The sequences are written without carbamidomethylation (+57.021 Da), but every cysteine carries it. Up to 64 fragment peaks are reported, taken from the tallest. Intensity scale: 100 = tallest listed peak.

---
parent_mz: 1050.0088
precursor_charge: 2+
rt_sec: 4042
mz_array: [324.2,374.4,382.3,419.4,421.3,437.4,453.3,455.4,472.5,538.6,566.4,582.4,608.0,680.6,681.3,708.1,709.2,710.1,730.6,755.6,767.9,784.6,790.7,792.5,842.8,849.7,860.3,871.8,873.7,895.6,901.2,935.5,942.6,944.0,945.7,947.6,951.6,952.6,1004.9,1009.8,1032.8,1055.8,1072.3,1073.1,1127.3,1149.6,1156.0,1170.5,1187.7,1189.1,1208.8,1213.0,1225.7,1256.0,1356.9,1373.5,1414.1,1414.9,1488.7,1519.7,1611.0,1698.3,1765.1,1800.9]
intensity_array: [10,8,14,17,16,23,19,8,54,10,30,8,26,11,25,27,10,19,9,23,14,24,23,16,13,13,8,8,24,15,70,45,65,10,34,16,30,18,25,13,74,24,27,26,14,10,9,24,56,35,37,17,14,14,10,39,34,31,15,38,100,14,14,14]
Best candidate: SESVSPVLLDQAFDLYCR (prob. 90%)
Theoretical neutral mass: 2098.0041 Da | Mass error: -0.5 ppm | Share of listed intensity explained: 19%
Peak identities: 472.5 is b5-H2O+, 873.7 is y6+, 1009.8 is b10-H2O+, 1156.0 is b11+, 1187.7 is y9+, 1208.8 is b12-H2O+, 1356.9 is b13-NH3+, 1414.1 is y11+, 1414.9 is y11+ isotope, 1488.7 is b14+, 1765.1 is b16+

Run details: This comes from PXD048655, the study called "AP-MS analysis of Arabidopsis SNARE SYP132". Source species: Arabidopsis thaliana. Experimental condition: material: plasma membrane fraction, GFP-trap co-immunoprecipitate. The digest was prepared with trypsin. Tandem mass spectra were obtained on LTQ Orbitrap Elite by means of CID fragmentation. Expect fragment mass errors of up to 0.5 m/z.